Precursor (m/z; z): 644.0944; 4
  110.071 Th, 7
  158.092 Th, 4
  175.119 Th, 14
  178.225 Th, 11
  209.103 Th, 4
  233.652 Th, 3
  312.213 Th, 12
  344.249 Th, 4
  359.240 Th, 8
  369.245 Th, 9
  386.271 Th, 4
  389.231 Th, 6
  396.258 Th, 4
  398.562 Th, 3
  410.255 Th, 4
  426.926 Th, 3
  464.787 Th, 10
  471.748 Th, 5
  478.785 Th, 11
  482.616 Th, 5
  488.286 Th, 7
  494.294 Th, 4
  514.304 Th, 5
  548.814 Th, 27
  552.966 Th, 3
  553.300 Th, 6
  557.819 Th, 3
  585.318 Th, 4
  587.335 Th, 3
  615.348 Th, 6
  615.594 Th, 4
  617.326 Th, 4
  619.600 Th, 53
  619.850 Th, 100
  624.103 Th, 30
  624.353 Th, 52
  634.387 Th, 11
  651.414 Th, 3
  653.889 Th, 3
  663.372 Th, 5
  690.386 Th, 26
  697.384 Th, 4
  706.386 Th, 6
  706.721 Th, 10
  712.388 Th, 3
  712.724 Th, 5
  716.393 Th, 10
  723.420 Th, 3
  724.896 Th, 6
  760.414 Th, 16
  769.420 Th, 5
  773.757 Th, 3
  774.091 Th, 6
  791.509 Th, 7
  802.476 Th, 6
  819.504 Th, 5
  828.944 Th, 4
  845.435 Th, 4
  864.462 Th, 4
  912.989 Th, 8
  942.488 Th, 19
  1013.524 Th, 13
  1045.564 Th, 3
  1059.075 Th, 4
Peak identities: 619.850 p-H3PO4++++ isotope | 619.600 p-H3PO4++++ | 548.814 b9-H3PO4++ | 690.386 y12++ | 942.488 y8+ | 760.414 y14-H3PO4++ | 175.119 y1+ | 1013.524 y9+ | 478.785 b7++ | 634.387 b4-NH3+ | 716.393 y6+ | 912.989 y17-H3PO4++ | 359.240 y3+ | 110.071 imm(H) | 488.286 y4+ | 791.509 a6+ | 802.476 b6-NH3+ | 724.896 y13-H3PO4++ | 514.304 b8++ | 819.504 b6+ | 471.748 y8++ | 864.462 y16-H3PO4++ | 828.944 y15-H3PO4++ | 410.255 b6++ | 1059.075 b18-H3PO4++ | 209.103 int. AH | 845.435 y7+ | 585.318 y10++ | 158.092 y1-NH3+ | 386.271 b1+ | 617.326 y5+ | 651.414 b4+ | 653.889 b11-H3PO4++ | 233.652 b2-NH3++ | 1045.564 y20-H3PO4++
Leading candidate: [TMT6plex]-RPPAPAHAS[Phospho]PIRAPEVEELAR
Estimated confidence: 0.99
Runners-up: -
Calculated monoisotopic mass: 2572.3478 Da; Precursor mass error: +0.3 ppm; Bonds covered: 15 of 20; Protein match: Nestin (Nes, Q6P5H2); Residues: 161-181; Organism: Mus musculus; Neutral mass: 2572.348 Da

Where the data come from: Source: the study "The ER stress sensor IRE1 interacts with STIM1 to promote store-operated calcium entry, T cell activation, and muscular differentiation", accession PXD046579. The biological material was derived from Mus musculus. Sample conditions: strain: mouse embryonic fibroblasts; material: cells; medium: 25 mM glucose medium; extract: Fe-NTA phosphopeptide enrichment; mixed genotypes: IRE1 knockout and IRE1 knockout with IRE1-HA re-expression. Proteins were cut into peptides with trypsin. MS2 spectra: HCD, acquired on Orbitrap Fusion Lumos.